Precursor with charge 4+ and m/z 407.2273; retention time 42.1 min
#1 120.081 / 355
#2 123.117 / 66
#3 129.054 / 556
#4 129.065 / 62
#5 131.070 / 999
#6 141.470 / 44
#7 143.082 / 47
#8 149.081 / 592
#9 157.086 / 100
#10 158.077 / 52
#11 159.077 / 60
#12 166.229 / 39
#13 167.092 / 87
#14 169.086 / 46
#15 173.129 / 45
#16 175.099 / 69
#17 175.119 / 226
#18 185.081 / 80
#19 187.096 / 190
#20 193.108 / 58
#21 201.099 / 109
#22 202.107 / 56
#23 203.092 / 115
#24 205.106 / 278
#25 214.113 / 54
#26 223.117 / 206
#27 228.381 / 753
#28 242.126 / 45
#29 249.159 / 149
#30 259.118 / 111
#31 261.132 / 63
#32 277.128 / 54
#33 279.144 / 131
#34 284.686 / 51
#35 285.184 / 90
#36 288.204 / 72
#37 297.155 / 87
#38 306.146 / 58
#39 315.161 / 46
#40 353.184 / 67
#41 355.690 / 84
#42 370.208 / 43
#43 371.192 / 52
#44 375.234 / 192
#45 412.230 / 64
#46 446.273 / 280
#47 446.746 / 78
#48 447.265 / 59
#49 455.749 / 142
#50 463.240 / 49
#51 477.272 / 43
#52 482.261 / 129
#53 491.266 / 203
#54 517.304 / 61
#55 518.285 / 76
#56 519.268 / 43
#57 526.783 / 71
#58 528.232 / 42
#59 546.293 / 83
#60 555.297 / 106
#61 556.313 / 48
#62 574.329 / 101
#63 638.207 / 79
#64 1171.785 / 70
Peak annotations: 175.119 [y1], 288.204 [y2], 375.234 [y3], 446.273 [y4], 517.304 [y5], 574.329 [y6], 355.690 [b6 2+], 412.230 [b7 2+], 455.749 [b8 2+], 491.266 [b9 2+], 526.783 [b10 2+], 555.297 [b11 2+], 556.313 [y6-H2O], 446.746 [b8-H2O 2+], 482.261 [b9-H2O 2+], 546.293 [b11-H2O 2+], 120.081 [imm. F]
Top hit: HTARFPISAAGAASLR
Match probability: 99%
Mods: none
Elemental formula: C71H116N24O20
Mass error: +0.2 ppm
Precursor neutral mass: 1624.880 Da
Order not fixed by the main ion series: H1-P6

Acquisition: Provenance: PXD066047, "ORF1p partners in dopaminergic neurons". Experimental condition: material: differentiated dopaminergic neurons. The proteins underwent trypsin digestion. Fragmentation was carried out by HCD, with Orbitrap Exploris 480 as the instrument.